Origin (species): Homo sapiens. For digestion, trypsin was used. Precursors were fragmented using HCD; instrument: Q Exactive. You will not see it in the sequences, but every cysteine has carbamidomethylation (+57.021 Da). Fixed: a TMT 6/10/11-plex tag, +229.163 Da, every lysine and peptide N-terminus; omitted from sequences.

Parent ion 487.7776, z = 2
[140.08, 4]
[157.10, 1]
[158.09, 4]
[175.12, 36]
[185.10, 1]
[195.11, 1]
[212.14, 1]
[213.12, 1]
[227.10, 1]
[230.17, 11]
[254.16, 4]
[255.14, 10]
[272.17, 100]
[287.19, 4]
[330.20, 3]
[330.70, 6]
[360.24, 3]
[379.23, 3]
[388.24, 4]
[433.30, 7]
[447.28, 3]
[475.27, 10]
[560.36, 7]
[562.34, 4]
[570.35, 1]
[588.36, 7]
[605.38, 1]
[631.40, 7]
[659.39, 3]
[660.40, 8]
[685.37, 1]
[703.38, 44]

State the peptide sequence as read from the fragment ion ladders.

Precursor (2+) at m/z 487.7776: neutral mass 973.541 Da.

The b ladder begins at 1.007 (a proton) and is read from the N-terminus:
b1 287.19: +286.18 = G with the terminal +229.16
b2 388.24: +101.05 = T
b3 475.27: +87.03 = S
b4 588.36: +113.09 = L/I
b5 703.38: +115.02 = D
How far from the last b ion to MH+ minus water? 253.16 = a gap, perhaps P + R

These steps get as far as GTSLD[253.16 Da], leaving the gaps open. Leu and Ile weigh the same, so both are written L.

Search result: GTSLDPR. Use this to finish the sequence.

PR weighs 253.154, for the gap of 253.16.
Whole peptide: calculated 973.540 Da, measured 973.541.

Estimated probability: 0.98
Labelled peaks:
m/z 272.17: y2
m/z 703.38: b5
m/z 175.12: y1
m/z 230.17: cleaved tag
m/z 255.14: y2-NH3
m/z 475.27: b3
m/z 588.36: b4
m/z 560.36: a4
m/z 287.19: b1
m/z 388.24: b2
m/z 254.16: y2-H2O
m/z 158.09: y1-NH3
m/z 360.24: a2
m/z 447.28: a3
m/z 570.35: b4-H2O
m/z 685.37: b5-H2O